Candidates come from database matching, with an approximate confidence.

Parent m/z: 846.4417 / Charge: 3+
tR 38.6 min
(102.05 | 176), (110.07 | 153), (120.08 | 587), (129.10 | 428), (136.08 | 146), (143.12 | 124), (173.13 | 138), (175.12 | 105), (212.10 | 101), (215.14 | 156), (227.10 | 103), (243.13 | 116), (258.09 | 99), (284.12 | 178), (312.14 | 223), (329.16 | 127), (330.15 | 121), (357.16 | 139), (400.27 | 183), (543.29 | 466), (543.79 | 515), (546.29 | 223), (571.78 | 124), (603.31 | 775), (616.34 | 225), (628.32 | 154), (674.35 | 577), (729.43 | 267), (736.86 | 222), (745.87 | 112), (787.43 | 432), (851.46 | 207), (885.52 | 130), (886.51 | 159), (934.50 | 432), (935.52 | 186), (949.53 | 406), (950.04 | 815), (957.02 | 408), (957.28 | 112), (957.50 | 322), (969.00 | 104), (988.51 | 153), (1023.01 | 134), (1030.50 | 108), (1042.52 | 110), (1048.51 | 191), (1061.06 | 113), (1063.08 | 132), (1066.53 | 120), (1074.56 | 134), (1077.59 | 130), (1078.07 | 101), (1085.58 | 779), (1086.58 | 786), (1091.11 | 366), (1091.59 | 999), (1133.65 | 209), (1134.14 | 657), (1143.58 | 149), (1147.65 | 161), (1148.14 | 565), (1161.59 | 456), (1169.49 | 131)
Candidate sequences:
  IESSPPHQATLPMTLFLAGPTGSGK (fairly high)
Mods: none
Elemental formula: C113H181N29O35S
Monoisotopic mass: 2536.2996 Da
Precursor mass error: +1.5 ppm
Share of listed intensity explained: 34%
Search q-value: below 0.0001
From protein: tRNA dimethylallyltransferase (miaA, A0AAP8T9G5)
Protein positions: 2-26
Protein's organism: Akkermansia muciniphila
Residues the ladder does not order: I1-E2, P5-T10, P12-T14, P20-K25
Annotated peaks: 546.29 [y6] | 603.31 [y7] | 674.35 [y8] | 787.43 [y9] | 934.50 [y10] | 1061.06 [y21²⁺] | 243.13 [b2] | 1048.51 [b10] | 1161.59 [b11] | 745.87 [b14²⁺] | 129.10 [y1-H2O] | 329.16 [y8-NH3²⁺] | 1030.50 [b10-H2O] | 1143.58 [b11-H2O] | 736.86 [b14-H2O²⁺] | 215.14 [a2] | 312.14 [internal PMT-H2O] | 330.15 [internal PMT] | 102.05 [imm E] | 110.07 [imm H] | 120.08 [imm F]
Probable co-eluting peptide: IYGLATLRQLRDQLAGQPEGIPCGVITDKPR (4+, m/z 845.46): 175.12 [y1] | 400.27 [y3] | 616.34 [y5] | 729.43 [y6] | 885.52 [y8] | 1085.58 [y10]

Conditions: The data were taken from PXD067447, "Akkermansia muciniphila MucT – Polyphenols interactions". Organism: Akkermansia muciniphila ATCC BAA-835. Sample details: strain: MucT (ATCC BAA-835); material: cells; medium: basal medium; treatment: vehicle control; time: 21 h. enzyme=trypsin. Mass spectrometer Orbitrap Exploris 480, fragmentation HCD.